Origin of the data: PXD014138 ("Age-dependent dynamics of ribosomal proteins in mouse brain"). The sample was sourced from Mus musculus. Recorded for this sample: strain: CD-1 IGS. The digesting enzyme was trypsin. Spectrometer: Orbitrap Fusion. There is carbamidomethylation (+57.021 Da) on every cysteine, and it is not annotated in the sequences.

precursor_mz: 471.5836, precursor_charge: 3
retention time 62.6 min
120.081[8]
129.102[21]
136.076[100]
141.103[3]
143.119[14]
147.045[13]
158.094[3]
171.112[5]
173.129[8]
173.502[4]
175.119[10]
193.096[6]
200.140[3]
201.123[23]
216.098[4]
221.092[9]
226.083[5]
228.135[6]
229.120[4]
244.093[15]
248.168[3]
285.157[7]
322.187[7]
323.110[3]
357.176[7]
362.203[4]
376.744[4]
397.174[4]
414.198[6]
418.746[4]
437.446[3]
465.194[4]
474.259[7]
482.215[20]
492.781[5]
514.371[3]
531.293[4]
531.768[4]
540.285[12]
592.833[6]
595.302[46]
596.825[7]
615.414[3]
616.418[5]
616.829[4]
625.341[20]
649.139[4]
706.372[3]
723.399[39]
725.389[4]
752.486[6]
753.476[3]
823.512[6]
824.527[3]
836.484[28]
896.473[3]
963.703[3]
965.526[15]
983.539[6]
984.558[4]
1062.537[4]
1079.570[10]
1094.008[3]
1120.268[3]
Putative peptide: YGLNELKLCFR
Assignment confidence: firm
Alternative assignments: none close
Chemical formula: C64H101N17O17S; Calculated monoisotopic mass: 1411.7282 Da; Error: +0.5 ppm; Protein: ATP-binding cassette sub-family D member 3 (Abcd3, P55096); Protein's organism: Mus musculus; Order not shown by the fragments: none
Fragment assignments: immonium F (120.081); immonium Y (136.076); internal GL-CO (143.119); y1-NH3+ (158.094); internal GL (171.112); y1+ (175.119); a2+ (193.096); internal LN-CO (200.140); internal NE-CO (216.098); b2+ (221.092); internal NE-H2O (226.083); internal LN (228.135); internal NE (244.093); internal GLN (285.157); y2+ (322.187); internal LNE (357.176); y5++ (362.203); internal GLNE (414.198); y6++ (418.746); y3-NH3+ (465.194); y7-H2O++ (474.259); y3+ (482.215); y8-NH3++ (531.768); y8++ (540.285); y4+ (595.302); y9++ (596.825); y10-NH3++ (616.829); y10++ (625.341); y5-NH3+ (706.372); y5+ (723.399); y6+ (836.484); y7+ (965.526); y8-NH3+ (1062.537); y8+ (1079.570)